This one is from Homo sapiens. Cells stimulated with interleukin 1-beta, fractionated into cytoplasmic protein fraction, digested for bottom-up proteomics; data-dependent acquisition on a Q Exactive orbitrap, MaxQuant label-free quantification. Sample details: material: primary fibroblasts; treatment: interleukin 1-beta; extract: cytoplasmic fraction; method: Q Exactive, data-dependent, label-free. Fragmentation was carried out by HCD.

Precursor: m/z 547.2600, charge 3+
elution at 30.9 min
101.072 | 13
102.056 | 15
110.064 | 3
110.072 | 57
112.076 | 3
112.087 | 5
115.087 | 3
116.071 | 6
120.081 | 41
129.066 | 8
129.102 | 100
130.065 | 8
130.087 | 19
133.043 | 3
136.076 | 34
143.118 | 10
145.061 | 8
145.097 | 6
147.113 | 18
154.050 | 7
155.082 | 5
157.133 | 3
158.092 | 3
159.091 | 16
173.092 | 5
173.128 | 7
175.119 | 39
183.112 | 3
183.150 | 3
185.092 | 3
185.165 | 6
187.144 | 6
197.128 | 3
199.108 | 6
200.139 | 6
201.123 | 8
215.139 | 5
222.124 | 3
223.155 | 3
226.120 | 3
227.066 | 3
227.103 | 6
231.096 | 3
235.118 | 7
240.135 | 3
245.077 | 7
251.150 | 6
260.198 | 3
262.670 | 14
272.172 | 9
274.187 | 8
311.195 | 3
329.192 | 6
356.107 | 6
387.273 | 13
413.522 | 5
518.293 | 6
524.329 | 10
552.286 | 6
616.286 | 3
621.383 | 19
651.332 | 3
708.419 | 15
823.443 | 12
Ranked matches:
  KEEDEWDSPHIVR: 99%
Mods: none; Chemical formula: C71H106N20O25; Monoisotopic mass: 1638.7638 Da; Intensity explained: 35%; Protein: Prolyl 4-hydroxylase subunit alpha-2 (P4HA2, O15460); Protein positions: 328-340; Species: Homo sapiens; Precursor neutral mass: 1638.758 Da
Fragment ions: 175.119: y1; 274.187: y2; 387.273: y3; 524.329: y4; 262.670: y4++; 621.383: y5; 311.195: y5++; 708.419: y6; 823.443: y7; 158.092: y1-NH3; 240.135: b2-H2O; 185.092: b3-H2O++; 102.056: E immonium; 110.072: H immonium; 112.087: R-NH3 immonium; 159.091: W immonium